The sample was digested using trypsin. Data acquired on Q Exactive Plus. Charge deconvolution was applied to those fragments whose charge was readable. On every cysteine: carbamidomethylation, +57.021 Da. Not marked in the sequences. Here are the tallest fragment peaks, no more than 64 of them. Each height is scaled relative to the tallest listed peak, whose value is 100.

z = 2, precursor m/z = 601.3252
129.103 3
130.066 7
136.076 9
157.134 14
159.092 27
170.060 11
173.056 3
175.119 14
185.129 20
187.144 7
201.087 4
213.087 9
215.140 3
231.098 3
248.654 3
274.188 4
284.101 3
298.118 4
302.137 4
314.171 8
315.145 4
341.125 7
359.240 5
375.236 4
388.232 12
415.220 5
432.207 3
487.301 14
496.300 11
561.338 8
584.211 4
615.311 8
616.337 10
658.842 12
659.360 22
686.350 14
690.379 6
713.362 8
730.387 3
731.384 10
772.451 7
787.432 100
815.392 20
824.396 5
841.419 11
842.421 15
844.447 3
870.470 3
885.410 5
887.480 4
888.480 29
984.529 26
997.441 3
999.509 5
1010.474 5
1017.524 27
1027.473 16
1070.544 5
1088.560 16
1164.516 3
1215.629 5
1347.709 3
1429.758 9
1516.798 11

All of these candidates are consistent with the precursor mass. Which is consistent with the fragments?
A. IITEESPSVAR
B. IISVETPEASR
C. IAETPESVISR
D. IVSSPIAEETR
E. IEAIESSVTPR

Candidate C, IAETPESVISR.

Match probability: 99%
Fragment assignments: y1 175.119 | y3 375.236 | y5 561.338 | y6 690.379 | y7 787.432 | y8 888.480 | y9 1017.524 | y10 1088.560 | b2 185.129 | b3 314.171 | b4 415.220 | y8-18 870.470 | y9-18 999.509 | y10-18 1070.544 | a2 157.134 | int. AET 302.137